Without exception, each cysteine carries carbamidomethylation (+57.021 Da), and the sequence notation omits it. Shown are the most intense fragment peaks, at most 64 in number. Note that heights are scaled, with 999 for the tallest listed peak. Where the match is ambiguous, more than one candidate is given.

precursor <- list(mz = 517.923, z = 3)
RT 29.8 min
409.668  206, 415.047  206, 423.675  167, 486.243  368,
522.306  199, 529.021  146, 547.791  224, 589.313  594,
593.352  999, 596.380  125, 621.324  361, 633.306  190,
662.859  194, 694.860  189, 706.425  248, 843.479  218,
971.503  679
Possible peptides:
1. YFM[Oxidation]HNHLAFTVR: 99%
Molecular formula: C72H102N20O17S
Monoisotopic mass: 1550.7453 Da
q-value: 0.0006
Organism: Arabidopsis thaliana
Precursor neutral mass: 1550.747 Da
Stretches of unproven order: H4-N5, F9-R12
Assigned peaks:
| m/z | ion |
|---|---|
| 522.306 | y(4) |
| 593.352 | y(5) |
| 706.425 | y(6) |
| 843.479 | y(7) |
| 547.791 | y(9)^2 |
| 621.324 | y(10)^2 |
| 694.860 | y(11)^2 |
| 423.675 | b(6)^2 |
| 662.859 | y(11)-64^2 |

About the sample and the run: Species sampled: Arabidopsis thaliana. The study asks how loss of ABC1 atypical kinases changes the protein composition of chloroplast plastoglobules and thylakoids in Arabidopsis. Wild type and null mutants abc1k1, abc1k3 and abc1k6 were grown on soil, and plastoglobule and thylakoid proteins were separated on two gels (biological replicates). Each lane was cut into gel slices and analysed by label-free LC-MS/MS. Experimental condition: strain: Col-0; time: 2.5 weeks growth; medium: soil, 16 hour photoperiod. The digestion used trypsin. Instrument = Q Exactive.